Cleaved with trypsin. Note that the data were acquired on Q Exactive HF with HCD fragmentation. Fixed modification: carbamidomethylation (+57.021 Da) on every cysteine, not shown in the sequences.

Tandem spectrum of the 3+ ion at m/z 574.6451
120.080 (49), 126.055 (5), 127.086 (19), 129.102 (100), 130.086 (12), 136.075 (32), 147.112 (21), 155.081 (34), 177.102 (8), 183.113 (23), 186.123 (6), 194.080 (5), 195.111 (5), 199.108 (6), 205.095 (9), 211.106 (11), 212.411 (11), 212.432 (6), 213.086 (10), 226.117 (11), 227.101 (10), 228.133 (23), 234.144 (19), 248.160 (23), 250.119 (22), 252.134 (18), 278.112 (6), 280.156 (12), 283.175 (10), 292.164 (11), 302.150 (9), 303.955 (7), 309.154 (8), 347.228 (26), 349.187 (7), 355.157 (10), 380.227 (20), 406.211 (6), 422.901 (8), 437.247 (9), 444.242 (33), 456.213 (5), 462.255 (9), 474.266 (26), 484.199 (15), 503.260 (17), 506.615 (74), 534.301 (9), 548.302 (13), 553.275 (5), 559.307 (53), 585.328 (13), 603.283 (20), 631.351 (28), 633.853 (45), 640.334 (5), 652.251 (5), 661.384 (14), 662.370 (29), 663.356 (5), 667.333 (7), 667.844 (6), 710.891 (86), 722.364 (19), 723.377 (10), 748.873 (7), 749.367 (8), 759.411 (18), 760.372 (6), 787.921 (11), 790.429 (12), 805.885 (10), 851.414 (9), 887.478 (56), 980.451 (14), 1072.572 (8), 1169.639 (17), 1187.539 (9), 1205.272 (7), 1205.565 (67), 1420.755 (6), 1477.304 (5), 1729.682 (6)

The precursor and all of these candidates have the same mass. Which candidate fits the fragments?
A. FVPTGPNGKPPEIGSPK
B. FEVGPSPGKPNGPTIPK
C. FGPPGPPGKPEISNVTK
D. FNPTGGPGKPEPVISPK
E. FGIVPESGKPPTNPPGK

Option C. Matched fragment ions of the b and y series: 2 for A, 2 for B, 19 for C, 2 for D and 4 for E.

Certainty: near certain
Peak assignments:
- imm F, 120.080
- y_1-H2O, 129.102
- y_1-NH3, 130.086
- y_1, 147.112
- a_2, 177.102
- b_2, 205.095
- y_2, 248.160
- int(GPP), 252.134
- int(PGK), 283.175
- b_3, 302.150
- int(GPPG), 309.154
- y_3, 347.228
- int(PPGP), 349.187
- int(PPGK), 380.227
- y_8++, 444.242
- y_14+++, 474.266
- int(PPGPPG), 503.260
- y_15+++, 506.615
- int(PGPPGK), 534.301
- y_5, 548.302
- b_6, 553.275
- y_11++, 585.328
- y_12++, 633.853
- y_6, 661.384
- y_13++, 662.370
- y_14++, 710.891
- y_15++, 759.411
- y_16++, 787.921
- y_7, 790.429
- y_8, 887.478
- y_11, 1169.639
- y_14, 1420.755
Looks chimeric with: LNYKPQEEYPDLSK [z=3] - b_2 228.133, y_2 234.144, y_4 462.255, y_5 559.307, y_6 722.364, y_7 851.414, y_8 980.451, y_10 1205.565